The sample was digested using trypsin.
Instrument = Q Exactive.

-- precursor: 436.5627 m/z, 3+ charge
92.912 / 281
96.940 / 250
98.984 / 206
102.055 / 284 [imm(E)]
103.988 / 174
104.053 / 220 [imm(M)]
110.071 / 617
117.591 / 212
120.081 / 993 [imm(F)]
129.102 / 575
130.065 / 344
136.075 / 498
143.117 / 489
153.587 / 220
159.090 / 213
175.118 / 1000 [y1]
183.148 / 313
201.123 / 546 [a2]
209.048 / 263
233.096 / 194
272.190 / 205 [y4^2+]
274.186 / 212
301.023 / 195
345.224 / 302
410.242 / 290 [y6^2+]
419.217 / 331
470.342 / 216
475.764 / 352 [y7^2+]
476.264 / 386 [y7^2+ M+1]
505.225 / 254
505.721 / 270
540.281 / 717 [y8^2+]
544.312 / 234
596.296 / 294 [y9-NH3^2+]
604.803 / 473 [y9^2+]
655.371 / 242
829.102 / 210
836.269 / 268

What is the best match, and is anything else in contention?
VEEMFELVRR
Confidence: very strong

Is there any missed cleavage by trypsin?
1, after R9.